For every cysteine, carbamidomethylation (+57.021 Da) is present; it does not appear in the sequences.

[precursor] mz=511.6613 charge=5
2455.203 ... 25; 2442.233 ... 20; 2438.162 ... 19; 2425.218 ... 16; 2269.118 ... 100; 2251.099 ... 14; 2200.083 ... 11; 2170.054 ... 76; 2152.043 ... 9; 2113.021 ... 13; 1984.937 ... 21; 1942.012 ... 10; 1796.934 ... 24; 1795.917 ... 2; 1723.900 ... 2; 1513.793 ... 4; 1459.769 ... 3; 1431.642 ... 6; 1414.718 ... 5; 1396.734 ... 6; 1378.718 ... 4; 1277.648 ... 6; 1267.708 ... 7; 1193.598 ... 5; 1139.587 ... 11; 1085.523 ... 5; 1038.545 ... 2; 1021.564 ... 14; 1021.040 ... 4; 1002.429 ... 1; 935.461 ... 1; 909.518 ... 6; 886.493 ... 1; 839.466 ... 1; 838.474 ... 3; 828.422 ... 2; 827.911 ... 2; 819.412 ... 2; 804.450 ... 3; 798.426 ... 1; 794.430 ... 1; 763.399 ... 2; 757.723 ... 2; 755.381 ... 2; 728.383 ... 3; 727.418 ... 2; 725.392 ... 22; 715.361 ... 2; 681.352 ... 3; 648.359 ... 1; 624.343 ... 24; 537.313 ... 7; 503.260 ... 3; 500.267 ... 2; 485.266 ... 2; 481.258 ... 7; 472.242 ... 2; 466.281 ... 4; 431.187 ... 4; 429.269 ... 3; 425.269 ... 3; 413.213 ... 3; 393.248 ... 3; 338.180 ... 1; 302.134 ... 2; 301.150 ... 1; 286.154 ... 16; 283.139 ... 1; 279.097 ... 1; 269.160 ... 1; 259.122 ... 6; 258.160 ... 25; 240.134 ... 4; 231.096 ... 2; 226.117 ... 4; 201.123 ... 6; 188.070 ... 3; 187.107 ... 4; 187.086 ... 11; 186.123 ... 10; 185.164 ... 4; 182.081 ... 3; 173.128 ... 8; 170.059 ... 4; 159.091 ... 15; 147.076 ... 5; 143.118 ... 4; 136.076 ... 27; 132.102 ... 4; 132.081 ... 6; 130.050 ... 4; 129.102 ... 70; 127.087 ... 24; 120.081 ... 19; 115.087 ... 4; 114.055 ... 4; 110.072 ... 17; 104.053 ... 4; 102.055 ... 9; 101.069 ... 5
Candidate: VWVGKDSQEEEKTEALTSAKRY (prob. 99%)
Theoretical neutral mass: 2553.2711 Da | Error: -0.4 ppm | Matched intensity: 55% | Cleavages seen: 19 of 21 | Precursor neutral mass: 2553.270 Da | Residues whose order the peaks leave open: S7-Q8, K12-T13
Annotation: 101.069 (imm Q) | 102.055 (imm E) | 136.076 (imm Y) | 159.091 (imm W) | 182.081 (y1) | 186.123 (GK internal) | 231.096 (TE internal) | 258.160 (a2) | 269.160 (y4++) | 286.154 (b2) | 301.150 (GKD internal) | 302.134 (TEA internal) | 338.180 (y2) | 466.281 (y3) | 537.313 (y4) | 624.343 (y5) | 725.392 (y6) | 763.399 (y13++) | 827.911 (y14++) | 838.474 (y7) | 909.518 (y8) | 935.461 (y16++) | 1038.545 (y9) | 1085.523 (y19++) | 1267.708 (y11) | 1378.718 (y12-H2O) | 1396.734 (y12) | 1984.937 (y17) | 2113.021 (y18) | 2152.043 (y19-H2O) | 2170.054 (y19) | 2200.083 (b20-NH3) | 2251.099 (y20-H2O) | 2269.118 (y20) | 2438.162 (y21-NH3) | 2455.203 (y21)

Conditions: The analysed material came from Mus musculus. The analysis was done without digesting the sample with a protease. MS instrument: Q Exactive.